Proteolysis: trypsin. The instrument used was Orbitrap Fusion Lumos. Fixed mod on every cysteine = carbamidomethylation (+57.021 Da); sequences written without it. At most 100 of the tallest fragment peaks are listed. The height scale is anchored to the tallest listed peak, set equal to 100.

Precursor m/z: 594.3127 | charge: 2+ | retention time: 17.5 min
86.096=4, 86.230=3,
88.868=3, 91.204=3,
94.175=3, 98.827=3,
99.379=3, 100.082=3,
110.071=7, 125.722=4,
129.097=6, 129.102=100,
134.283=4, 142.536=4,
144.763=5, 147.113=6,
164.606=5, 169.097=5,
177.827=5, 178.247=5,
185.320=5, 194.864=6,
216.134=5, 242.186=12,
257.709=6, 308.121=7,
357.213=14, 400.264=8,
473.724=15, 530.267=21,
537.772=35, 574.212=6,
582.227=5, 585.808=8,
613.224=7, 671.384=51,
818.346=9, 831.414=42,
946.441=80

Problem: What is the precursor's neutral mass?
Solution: The expression (m/z − 1.00728) × 2 evaluates to 1186.611 Da.

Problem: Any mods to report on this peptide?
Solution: Negative.

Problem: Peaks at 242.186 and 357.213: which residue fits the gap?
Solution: The spacing comes out at 115.027. That corresponds to aspartate (D), residue mass 115.027.

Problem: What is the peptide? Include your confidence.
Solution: LKDCPSSPRK
Confidence in the match: 0.99
Could also be: none found

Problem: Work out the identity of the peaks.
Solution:
mz,ion
86.096,Imm-L/I
129.102,y1-H2O+
147.113,y1+
242.186,b2+
357.213,b3+
400.264,y3+
473.724,y8++
537.772,y9++
671.384,y6+
831.414,y7+
946.441,y8+